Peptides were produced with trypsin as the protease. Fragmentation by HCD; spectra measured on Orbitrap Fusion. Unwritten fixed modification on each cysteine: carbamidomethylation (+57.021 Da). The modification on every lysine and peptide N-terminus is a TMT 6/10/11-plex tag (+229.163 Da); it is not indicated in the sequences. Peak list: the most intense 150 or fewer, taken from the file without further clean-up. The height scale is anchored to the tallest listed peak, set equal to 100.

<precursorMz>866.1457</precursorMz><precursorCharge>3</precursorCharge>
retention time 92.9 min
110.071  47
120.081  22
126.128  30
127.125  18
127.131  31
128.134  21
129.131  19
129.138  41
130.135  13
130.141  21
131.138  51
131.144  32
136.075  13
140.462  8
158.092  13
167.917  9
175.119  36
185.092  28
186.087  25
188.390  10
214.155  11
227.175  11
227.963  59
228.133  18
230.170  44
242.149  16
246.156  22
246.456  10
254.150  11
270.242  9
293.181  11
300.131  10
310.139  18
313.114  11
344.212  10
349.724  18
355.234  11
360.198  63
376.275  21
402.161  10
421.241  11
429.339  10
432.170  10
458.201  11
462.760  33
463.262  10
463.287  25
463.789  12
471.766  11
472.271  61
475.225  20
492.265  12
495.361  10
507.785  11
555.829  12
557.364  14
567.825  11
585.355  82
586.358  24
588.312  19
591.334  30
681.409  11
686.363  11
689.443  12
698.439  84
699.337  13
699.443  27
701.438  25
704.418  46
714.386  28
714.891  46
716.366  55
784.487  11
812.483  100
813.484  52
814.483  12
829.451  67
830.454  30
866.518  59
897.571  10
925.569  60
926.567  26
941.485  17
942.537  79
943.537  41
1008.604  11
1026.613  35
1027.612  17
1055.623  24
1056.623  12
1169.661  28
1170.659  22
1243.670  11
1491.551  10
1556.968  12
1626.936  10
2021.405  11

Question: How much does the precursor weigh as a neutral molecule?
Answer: 2595.415 Da, obtained as 3 × (m/z − 1.00728).

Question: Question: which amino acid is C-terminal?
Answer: Arginine (R).

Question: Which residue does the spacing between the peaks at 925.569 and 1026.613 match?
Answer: The gap amounts to 101.044; the matching residue is threonine (T) at residue mass 101.048.

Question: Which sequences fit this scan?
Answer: {"NQILNLTTDNANILLQIDNAR": "high, 99%"}

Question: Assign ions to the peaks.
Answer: 812.483 (b5+), 698.439 (b4+), 585.355 (b3+), 942.537 (y8+), 829.451 (y7+), 360.198 (y3+), 472.271 (b2+), 925.569 (b6+), 716.366 (y6+), 813.484 (b5+ iso1), 131.138 (reporter), 230.170 (intact tag), 943.537 (y8+ iso1), 129.138 (reporter), 175.119 (y1+), 1026.613 (b7+), 131.144 (reporter), 127.131 (reporter), 126.128 (reporter), 830.454 (y7+ iso1), 1169.661 (y10+), 699.443 (b4+ iso1), 926.567 (b6+ iso1), 186.087 (int NA), 586.358 (b3+ iso1), 1055.623 (y9+), 1170.659 (y10+ iso1), 246.156 (y2+), 130.141 (reporter), 128.134 (reporter), 475.225 (y4+), 588.312 (y5+), 129.131 (reporter), 228.133 (int LN), 127.125 (reporter), 941.485 (y17-NH3++), 1027.612 (b7+ iso1), 242.149 (int QI), 557.364 (a3+), 699.337 (y6-NH3+), 158.092 (y1-NH3+), 130.135 (reporter), 814.483 (b5+ iso2), 1056.623 (y9+ iso1), 355.234 (int QIL), 214.155 (int QI-CO), 1008.604 (b7-H2O+), 458.201 (y4-NH3+), 681.409 (b4-NH3+), 784.487 (a5+), 227.175 (int IL), 897.571 (a6+), 300.131 (int NAN), 432.170 (int TTDN), 344.212 (b1+), 402.161 (int TDNA)